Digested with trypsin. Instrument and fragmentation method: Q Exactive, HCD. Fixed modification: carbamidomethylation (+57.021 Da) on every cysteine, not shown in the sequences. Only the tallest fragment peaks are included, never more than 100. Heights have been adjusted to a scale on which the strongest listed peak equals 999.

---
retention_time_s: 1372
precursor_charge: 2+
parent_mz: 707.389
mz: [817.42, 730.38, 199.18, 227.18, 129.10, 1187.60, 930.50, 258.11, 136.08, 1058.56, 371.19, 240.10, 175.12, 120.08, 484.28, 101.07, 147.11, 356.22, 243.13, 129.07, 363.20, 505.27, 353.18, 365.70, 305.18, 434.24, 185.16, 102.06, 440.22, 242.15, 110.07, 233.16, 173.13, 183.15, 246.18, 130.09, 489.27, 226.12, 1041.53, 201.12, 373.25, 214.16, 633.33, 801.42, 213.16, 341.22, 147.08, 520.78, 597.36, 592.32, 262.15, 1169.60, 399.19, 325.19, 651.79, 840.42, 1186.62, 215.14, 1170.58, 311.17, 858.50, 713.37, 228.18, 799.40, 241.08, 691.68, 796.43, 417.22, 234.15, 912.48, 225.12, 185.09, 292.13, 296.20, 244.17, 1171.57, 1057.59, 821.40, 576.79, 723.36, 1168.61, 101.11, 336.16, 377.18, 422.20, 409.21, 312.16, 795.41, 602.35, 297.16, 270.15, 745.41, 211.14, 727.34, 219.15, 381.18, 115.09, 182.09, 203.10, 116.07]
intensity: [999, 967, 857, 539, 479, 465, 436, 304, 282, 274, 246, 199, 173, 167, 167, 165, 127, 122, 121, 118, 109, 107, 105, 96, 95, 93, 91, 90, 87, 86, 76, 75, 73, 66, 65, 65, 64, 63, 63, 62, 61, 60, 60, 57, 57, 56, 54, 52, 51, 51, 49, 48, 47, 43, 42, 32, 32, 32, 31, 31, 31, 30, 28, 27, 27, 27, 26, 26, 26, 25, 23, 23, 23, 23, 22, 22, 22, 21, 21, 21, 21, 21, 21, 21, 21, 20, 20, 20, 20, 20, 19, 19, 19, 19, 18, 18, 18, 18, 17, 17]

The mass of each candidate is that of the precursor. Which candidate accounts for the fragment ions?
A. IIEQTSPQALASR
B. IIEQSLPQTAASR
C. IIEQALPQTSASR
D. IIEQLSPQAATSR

Answer: D
Matched b and y ions: 8 for A, 12 for B, 8 for C and 17 for D.

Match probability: 99%
Peak identities: y8 at 817.42; y7 at 730.38; a2 at 199.18; b2 at 227.18; y11 at 1187.60; y9 at 930.50; int. EQ at 258.11; y10 at 1058.56; int. IEQ at 371.19; int. EQ-H2O at 240.10; y1 at 175.12; b4 at 484.28; imm Q at 101.07; b3 at 356.22; int. IE at 243.13; y3 at 363.20; y5 at 505.27; int. IEQ-H2O at 353.18; y7^2 at 365.70; y4 at 434.24; imm E at 102.06; int. QL at 242.15; int. LS-CO at 173.13; int. PQ at 226.12; y10-NH3 at 1041.53; int. LS at 201.12; int. QL-CO at 214.16; y6 at 633.33; y10-H2O^2 at 520.78; b5 at 597.36; y2 at 262.15; y11-H2O at 1169.60; int. IE-CO at 215.14; y11-NH3 at 1170.58; y7-NH3 at 713.37; y8-H2O at 799.40; y9-H2O at 912.48; int. IE-H2O at 225.12; int. SP at 185.09; y8^2 at 409.21; int. PQA at 297.16